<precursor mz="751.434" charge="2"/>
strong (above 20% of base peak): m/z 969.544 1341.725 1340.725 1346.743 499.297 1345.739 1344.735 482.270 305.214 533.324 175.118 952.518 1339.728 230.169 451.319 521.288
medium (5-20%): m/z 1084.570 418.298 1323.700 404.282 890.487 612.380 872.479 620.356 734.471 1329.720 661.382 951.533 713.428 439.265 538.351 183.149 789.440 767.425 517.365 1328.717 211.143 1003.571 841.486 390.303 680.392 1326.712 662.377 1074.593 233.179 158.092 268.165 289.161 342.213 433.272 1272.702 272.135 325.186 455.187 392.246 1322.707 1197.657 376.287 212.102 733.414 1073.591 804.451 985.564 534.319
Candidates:
- [+304.2071]-LDQQTLPLGGR | 0.99
Explained intensity: 47%
Taxon: Homo sapiens
Neutral mass: 1500.853 Da
Marked peaks: y_1-NH3 (158.092), y_1 (175.118), internal LP-CO (183.149), internal LP (211.143), internal PLG (268.165), y_3-NH3 (272.135), y_3 (289.161), tag ion (305.214), internal PLGG (325.186), a_1 (390.303), b_1 (418.298), y_5-NH3 (482.270), y_5 (499.297), b_2 (533.324), y_6 (612.380), b_3 (661.382), y_7 (713.428), b_4 (789.440), y_8 (841.486), b_5-H2O (872.479), b_5 (890.487), y_9-H2O (951.533), y_9-NH3 (952.518), y_9 (969.544), b_6-H2O (985.564), b_6 (1003.571), y_10 (1084.570)

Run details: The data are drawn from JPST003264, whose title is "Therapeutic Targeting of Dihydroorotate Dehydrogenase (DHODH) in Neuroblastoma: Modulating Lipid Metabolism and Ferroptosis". This one is from Homo sapiens. Sample conditions: strain: SK-N-BE(2)C; material: cells; medium: DMEM with 10% fetal bovine serum; mixed conditions: Regorafenib vs DMSO vehicle, DHODH shRNA knockdown vs LacZ control; fraction: fraction 7. enzyme=trypsin. For these measurements the instrument was Orbitrap Fusion Lumos and fragmentation was done by HCD.